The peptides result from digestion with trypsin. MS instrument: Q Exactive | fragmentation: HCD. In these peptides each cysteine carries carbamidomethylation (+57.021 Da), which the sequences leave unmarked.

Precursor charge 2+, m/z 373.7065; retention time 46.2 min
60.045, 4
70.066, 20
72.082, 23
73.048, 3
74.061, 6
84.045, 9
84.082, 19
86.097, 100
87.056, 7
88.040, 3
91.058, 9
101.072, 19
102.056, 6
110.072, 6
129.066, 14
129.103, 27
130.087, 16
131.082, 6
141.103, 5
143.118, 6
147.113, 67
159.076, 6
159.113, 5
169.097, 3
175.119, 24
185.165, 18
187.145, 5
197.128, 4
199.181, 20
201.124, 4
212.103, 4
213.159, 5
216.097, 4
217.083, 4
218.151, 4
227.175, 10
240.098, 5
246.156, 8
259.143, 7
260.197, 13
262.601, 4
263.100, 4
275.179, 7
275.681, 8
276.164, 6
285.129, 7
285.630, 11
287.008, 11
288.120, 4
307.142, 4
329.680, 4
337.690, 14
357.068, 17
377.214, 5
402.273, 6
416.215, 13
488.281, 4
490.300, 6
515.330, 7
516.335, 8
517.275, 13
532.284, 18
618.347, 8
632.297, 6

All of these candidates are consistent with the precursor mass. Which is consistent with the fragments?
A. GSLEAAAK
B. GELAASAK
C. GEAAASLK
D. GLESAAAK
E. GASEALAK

Answer: E (GASEALAK). Compare the matched b and y ions: 2 for A, 2 for B, 2 for C, 2 for D and 6 for E.

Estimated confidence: 90%
Other candidates: QESAALK (5%)
Assigned peaks, assuming the first:
147.113: y(1)+
218.151: y(2)+
402.273: y(4)+
618.347: y(6)+
129.066: b(2)+
216.097: b(3)+
129.103: y(1)-H2O+
130.087: y(1)-NH3+
201.124: y(2)-NH3+
101.072: a(2)+
288.120: internal ASE
60.045: Imm-S
84.045: Imm-E-H2O
84.082: Imm-K-NH3
86.097: Imm-L/I
102.056: Imm-E